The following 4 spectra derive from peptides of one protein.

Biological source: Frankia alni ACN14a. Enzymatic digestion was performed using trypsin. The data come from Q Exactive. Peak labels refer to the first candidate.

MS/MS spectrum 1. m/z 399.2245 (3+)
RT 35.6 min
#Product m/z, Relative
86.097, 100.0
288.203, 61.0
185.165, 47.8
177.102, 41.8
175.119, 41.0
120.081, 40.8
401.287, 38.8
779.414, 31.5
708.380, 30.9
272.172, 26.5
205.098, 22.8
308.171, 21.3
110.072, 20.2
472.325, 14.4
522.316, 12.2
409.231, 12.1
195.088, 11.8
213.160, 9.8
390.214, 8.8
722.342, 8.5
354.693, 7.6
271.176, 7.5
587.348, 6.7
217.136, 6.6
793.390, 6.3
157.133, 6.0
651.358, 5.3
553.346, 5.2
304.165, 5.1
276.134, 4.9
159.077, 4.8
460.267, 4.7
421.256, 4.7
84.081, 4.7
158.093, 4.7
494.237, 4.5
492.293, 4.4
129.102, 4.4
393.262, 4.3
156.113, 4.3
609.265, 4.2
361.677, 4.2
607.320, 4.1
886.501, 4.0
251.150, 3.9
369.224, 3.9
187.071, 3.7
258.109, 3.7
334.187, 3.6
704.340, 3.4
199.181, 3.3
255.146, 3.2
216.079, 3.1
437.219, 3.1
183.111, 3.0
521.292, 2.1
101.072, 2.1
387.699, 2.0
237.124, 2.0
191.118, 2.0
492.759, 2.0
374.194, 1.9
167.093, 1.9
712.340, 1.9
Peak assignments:
immonium L/I 86.097
immonium H 110.072
immonium F 120.081
y1-NH3 158.093
internal GE-CO 159.077
y1 175.119
internal GF-CO 177.102
a2 185.165
internal GE 187.071
internal GF 205.098
b2 213.160
internal LH 251.150
y2-NH3 255.146
internal AGE 258.109
y2 272.172
internal GFA 276.134
internal VGF 304.165
y6^2 354.693
y7^2 390.214
y3 409.231
y4 522.316
y5 651.358
y6 708.380
y7 779.414
Leading candidate: LVGFAGELHPR [99%]
Further peaks fit a co-eluting peptide: LGHLADDAILR, charge 3, m/z 398.56; its peaks: y2 288.203, b3 308.171, y3 401.287, b4 421.256, y4 472.325, b5 492.293, y5 587.348, b6 607.320, b8 793.390, y8 886.501

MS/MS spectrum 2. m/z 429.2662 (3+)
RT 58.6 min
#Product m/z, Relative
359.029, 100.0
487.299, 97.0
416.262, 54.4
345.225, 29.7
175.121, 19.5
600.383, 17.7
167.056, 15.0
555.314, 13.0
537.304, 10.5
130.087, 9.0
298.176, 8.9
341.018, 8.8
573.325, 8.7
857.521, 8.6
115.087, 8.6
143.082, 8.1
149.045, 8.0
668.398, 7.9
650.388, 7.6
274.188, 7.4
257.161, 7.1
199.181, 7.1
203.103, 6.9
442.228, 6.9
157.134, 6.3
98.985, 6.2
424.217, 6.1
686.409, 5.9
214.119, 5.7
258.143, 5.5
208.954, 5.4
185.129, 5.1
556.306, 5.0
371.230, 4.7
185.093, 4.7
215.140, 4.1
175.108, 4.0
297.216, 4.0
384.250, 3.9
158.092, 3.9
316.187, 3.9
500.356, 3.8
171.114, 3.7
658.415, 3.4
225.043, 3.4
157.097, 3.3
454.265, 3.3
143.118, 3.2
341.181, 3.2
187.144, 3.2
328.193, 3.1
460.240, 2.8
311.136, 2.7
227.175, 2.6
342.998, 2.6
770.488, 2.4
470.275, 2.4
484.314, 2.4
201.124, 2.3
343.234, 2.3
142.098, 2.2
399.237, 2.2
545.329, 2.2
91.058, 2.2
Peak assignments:
internal AA-CO 115.087
internal AA 143.082
internal GL-CO 143.118
internal IA-CO 157.134
y1-NH3 158.092
internal GL 171.114
a2 175.108
y1 175.121
b2-H2O 185.093
internal IA 185.129
internal TL-CO 187.144
internal LL-CO 199.181
internal LS 201.124
b2 203.103
internal AAA 214.119
internal TL 215.140
internal LL 227.175
y2-NH3 257.161
internal LSG 258.143
y2 274.188
b3-H2O 298.176
b3 316.187
y3 345.225
internal LLSG 371.230
y4-NH3 399.237
y4 416.262
y5-NH3 470.275
y5 487.299
a6 545.329
b6-H2O 555.314
b6 573.325
y6 600.383
a7 658.415
b7-H2O 668.398
b7 686.409
y8 770.488
y9 857.521
Leading candidate: TTLLSGLIAAAVR [99%]

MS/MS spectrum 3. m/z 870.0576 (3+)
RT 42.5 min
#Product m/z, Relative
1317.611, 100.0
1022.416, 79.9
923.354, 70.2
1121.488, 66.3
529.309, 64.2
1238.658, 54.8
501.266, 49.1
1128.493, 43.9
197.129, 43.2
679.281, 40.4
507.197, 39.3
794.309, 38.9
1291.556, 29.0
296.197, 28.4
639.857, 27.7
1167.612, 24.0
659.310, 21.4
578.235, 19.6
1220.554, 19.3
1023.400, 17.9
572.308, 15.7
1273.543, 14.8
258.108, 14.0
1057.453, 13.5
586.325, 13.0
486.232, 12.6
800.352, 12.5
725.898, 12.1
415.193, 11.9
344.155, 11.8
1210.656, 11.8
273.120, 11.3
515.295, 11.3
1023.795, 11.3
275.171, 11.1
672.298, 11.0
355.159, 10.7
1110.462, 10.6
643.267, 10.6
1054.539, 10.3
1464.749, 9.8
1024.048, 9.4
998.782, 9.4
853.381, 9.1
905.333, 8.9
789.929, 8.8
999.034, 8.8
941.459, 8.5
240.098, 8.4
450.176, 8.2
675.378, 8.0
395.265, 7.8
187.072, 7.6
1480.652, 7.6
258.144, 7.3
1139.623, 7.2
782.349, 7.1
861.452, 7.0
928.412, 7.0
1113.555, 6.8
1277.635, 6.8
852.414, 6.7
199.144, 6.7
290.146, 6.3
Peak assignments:
internal GE 187.072
internal PV 197.129
internal VV 199.144
internal AGE-H2O 240.098
internal AGE 258.108
b3 273.120
y2 290.146
internal PVV 296.197
b4 344.155
internal PVVV 395.265
b5 415.193
y3 450.176
b6 486.232
y4 507.197
y5 578.235
y12^2 659.310
b8 672.298
y6 679.281
b10-H2O 782.349
y7 794.309
b10 800.352
b11-H2O 853.381
y8-H2O 905.333
y8 923.354
b12 928.412
y9 1022.416
b13 1057.453
y10 1121.488
b14 1128.493
y11 1220.554
b15-H2O 1273.543
b15 1291.556
y12 1317.611
Leading candidate: SGQAAAGEGAAGEAYPVVVEDTAGC(cam)DR [99%]

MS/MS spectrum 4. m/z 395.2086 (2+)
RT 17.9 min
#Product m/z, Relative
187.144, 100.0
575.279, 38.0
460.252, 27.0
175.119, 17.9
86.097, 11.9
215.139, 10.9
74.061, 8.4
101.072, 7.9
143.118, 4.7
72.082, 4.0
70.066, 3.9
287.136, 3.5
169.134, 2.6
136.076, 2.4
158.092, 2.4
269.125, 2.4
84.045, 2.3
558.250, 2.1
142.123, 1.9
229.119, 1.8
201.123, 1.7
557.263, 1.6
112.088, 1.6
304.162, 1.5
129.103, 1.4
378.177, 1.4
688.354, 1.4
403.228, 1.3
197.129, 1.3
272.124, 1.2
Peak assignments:
immonium V 72.082
a1 74.061
immonium E-H2O 84.045
immonium L/I 86.097
immonium R-NH3 112.088
y1-NH3 158.092
y1 175.119
a2 187.144
b2-H2O 197.129
internal LD-CO 201.123
b2 215.139
internal LD 229.119
internal DGV 272.124
y2-NH3 287.136
y2 304.162
y3 403.228
y4 460.252
y5-H2O 557.263
y5-NH3 558.250
y5 575.279
Leading candidate: TLDGVER [99%]

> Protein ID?
Phenylalanine--tRNA ligase beta subunit (pheT, Q0RFA4).

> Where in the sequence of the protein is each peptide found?
SGQAAAGEGAAGEAYPVVVEDTAGCDR (228-254), TLDGVER (328-334), TTLLSGLIAAAVR (598-610), LVGFAGELHPR (730-740).

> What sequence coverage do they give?
In residues: 58 of 871, or 7%.